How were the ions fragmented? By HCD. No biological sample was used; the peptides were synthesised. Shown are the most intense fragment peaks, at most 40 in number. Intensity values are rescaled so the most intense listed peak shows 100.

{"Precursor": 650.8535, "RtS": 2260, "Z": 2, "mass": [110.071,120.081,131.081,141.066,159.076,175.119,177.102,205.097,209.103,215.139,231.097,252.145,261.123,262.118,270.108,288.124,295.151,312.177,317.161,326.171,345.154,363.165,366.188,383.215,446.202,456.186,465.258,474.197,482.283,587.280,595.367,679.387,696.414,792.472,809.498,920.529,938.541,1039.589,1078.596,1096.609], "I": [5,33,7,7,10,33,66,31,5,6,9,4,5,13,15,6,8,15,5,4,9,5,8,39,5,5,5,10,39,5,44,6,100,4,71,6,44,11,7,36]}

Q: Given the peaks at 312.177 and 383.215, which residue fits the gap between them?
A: The gap amounts to 71.038; the matching residue is alanine (A) at residue mass 71.037.

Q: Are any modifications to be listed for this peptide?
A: Nope.

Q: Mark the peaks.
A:
696.414	y6
809.498	y7
177.102	a2
938.541	y8
595.367	y5
482.283	y4
383.215	y3
1096.609	y10
175.119	y1
120.081	F immonium
205.097	b2
312.177	y2
262.118	b3
1039.589	y9
159.076	internal GT
474.197	b5-H2O
345.154	b4-H2O
231.097	internal TE
295.151	y2-NH3
366.188	y3-NH3
1078.596	y10-H2O
131.081	internal GT-CO
141.066	internal GT-H2O
920.529	y8-H2O
679.387	y6-NH3
215.139	internal LT
587.280	b6-H2O
363.165	b4
209.103	internal AH
110.071	H immonium
465.258	y4-NH3
792.472	y7-NH3

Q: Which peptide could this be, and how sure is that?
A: GFGTELTLVAHR
Estimated probability: 99%

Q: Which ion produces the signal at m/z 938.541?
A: The ion y8 accounts for m/z 938.541: the last 8 residues (ELTLVAHR), charge 1+.

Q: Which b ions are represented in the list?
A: b2, b3 and b4.